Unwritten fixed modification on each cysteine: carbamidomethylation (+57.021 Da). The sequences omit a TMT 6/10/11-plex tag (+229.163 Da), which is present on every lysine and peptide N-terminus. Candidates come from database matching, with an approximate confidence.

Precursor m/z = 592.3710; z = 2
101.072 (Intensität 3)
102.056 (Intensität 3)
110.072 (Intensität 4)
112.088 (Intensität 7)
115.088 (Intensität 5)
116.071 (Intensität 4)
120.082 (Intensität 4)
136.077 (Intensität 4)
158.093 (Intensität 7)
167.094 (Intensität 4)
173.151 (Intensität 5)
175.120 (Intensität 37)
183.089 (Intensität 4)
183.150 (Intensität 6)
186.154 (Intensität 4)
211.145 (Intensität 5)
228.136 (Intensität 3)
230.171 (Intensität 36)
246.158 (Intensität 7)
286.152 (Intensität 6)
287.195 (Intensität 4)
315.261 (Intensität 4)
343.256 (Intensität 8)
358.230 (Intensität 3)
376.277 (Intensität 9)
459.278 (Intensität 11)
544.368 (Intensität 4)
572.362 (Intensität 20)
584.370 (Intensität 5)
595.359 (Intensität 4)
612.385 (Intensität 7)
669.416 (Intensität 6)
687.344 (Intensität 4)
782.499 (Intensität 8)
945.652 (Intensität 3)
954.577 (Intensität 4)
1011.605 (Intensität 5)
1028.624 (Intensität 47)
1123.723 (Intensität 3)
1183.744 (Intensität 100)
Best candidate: GATIPIVQR
ID confidence: almost certain
PTMs: only the fixed ones; Chemical formula: C50[13C]4H95N14[15N]O14; Theoretical neutral mass: 1182.7287 Da; Precursor mass error: -1.1 ppm; Explained intensity: 63%; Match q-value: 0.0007; Residues whose order the peaks leave open: V7-Q8
Assignments:
101.072  imm Q
112.088  imm R-NH3
158.093  y1-NH3
175.120  y1
230.171  whole tag
286.152  y2-NH3
287.195  b1
358.230  b2
459.278  b3
544.368  a4
572.362  b4
595.359  y5-NH3
612.385  y5
669.416  b5
782.499  b6
1183.744  p

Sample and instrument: The sample derives from Cupriavidus necator H16. The sample: strain: H16; material: cells. Digestion protease: trypsin. MS used: Q Exactive. Where isotope peaks gave a fragment's charge, it was converted to its singly charged m/z.